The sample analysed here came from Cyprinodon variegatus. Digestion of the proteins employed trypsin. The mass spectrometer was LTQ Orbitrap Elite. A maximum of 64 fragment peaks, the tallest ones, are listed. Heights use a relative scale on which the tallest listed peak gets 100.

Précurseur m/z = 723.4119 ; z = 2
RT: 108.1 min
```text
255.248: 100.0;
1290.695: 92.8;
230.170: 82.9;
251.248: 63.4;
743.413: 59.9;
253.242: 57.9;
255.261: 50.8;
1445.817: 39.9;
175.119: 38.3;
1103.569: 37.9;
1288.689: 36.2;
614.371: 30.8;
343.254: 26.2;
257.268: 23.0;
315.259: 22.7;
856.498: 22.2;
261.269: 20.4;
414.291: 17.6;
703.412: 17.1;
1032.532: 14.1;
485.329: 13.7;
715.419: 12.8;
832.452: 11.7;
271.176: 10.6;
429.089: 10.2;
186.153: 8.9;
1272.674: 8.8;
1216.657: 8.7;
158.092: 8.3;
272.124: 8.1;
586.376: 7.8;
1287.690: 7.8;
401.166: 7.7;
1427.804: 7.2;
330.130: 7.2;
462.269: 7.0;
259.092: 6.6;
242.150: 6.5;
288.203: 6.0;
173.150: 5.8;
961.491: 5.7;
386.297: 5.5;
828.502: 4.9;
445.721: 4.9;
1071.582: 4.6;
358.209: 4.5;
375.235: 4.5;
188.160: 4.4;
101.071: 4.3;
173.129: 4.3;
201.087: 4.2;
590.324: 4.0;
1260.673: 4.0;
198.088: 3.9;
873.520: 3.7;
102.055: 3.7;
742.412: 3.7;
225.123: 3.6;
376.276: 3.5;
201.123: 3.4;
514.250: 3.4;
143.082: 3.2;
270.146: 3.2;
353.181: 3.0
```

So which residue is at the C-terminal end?
Residue: arginine (R).

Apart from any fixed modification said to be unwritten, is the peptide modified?
Yes, it has a TMT 6/10/11-plex tag on the N-terminus.

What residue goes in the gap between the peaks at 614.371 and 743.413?
A difference of 129.042 is observed; it matches glutamate (E), residue mass 129.043.

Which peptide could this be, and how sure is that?
(+229.16)-LAAEELQSSLR
Certainty: very high, 99%

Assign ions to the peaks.
175.119: y1
288.203: y2
375.235: y3
462.269: y4
590.324: y5
703.412: y6
832.452: y7
961.491: y8
1032.532: y9
1103.569: y10
343.254: b1
414.291: b2
485.329: b3
614.371: b4
743.413: b5
856.498: b6
1071.582: b8
158.092: y1-17
271.176: y2-17
358.209: y3-17
315.259: a1
386.297: a2
586.376: a4
715.419: a5
828.502: a6
1445.817: precursor
272.124: int AAE
330.130: int AEE
401.166: int AAEE
101.071: immonium Q
102.055: immonium E
230.170: intact tag

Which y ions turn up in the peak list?
y1, y2, y3, y4, y5, y6, y7, y8, y9 and y10.

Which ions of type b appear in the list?
b1, b2, b3, b4, b5, b6 and b8.